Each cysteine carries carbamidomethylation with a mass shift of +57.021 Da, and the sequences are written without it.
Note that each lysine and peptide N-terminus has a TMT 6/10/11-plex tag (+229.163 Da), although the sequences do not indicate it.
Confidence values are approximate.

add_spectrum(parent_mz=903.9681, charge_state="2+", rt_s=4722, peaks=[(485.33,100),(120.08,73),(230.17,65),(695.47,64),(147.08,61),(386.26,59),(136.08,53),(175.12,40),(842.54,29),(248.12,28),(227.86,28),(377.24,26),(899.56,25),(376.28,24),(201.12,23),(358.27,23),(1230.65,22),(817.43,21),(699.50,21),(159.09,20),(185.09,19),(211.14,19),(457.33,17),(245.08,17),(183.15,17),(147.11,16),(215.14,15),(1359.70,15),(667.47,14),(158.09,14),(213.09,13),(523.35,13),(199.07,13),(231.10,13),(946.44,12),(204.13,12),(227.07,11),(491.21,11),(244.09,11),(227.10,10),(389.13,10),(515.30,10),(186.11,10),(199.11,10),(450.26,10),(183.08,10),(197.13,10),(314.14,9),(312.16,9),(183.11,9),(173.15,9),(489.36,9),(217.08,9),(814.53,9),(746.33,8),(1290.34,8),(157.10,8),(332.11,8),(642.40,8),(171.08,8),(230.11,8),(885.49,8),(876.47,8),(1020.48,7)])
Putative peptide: GVVPLFGSEDEVTTQ [near certain, 99%]
Modifications: only the fixed ones
Formula: C77[13C]4H128N17[15N]O28
Theoretical neutral mass: 1805.9250 Da
Matched intensity: 59%
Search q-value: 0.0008
Specificity: one end was not made by the enzyme
Stretches of unproven order: G1-V2, P4-L5, S8-D10, V12-T13
Identified fragments: 120.08 is immonium F, 147.08 is y1, 183.11 is int. VT-H2O, 183.15 is int. PL-CO, 197.13 is int. VP, 199.07 is int. SE-H2O, 201.12 is int. VT, 211.14 is int. PL, 217.08 is int. SE, 227.07 is int. ED-H2O, 230.11 is y2-H2O, 230.17 is cleaved tag, 231.10 is y2-NH3, 245.08 is int. ED, 248.12 is y2, 332.11 is int. SED, 358.27 is a2, 386.26 is b2, 389.13 is int. GSED, 457.33 is a3, 485.33 is b3, 667.47 is a5, 695.47 is b5, 842.54 is b6, 899.56 is b7, 1230.65 is b10, 1359.70 is b11

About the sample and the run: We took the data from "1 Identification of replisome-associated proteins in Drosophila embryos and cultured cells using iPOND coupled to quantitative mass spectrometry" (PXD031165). The origin of the sample is Drosophila melanogaster. Conditions of this sample: extract: iPOND streptavidin pull-down of EdU-labelled nascent chromatin; multiplexed conditions: EdU pulse and thymidine chase replicates. Digest: trypsin. Fragmented by HCD.